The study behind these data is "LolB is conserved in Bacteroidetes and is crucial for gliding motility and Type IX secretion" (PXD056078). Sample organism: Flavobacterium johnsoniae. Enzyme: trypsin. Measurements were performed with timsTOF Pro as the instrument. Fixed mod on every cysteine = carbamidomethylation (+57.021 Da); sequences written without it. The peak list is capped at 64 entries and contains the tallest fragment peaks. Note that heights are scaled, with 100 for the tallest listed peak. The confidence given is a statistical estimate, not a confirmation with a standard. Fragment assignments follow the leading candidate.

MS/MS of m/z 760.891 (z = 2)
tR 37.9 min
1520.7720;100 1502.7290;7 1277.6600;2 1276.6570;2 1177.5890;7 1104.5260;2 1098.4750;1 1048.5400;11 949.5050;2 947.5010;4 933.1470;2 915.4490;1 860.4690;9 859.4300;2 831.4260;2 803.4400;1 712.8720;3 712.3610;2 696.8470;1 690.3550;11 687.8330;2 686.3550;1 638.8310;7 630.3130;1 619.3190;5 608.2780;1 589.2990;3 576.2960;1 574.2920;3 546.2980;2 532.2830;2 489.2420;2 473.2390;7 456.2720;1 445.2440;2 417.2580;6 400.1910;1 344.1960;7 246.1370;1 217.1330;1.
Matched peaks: prec = 1520.7720 | y(10) = 1048.5400 | y(6) = 690.3550 | y(8) = 860.4690 | y(11) = 1177.5890 | b(4) = 473.2390 | b(3) = 344.1960 | y(12) 2+ = 638.8310 | y(3) = 417.2580 | y(5) = 619.3190 | y(9) = 947.5010 | b(5) = 574.2920 | y(11) 2+ = 589.2990 | y(12) isotope = 1277.6600 | b(11) = 1104.5260 | y(12) = 1276.6570 | y(4) = 532.2830 | b(8) = 831.4260 | a(5) = 546.2980 | b(13) 2+ = 687.8330 | y(13) 2+ = 712.3610 | a(4) = 445.2440 | y(7) = 803.4400 | y(12)-NH3 2+ = 630.3130 | a(2) = 217.1330
Candidate sequences:
#1 PFVETSGLASDNRK (near certain)
Modifications: none | Formula: C65H105N19O23 | Calculated mass: 1519.7631 Da | Cleavages seen: 12 of 13 | Observed mass: 1519.767 Da | Termini: one end was not made by the enzyme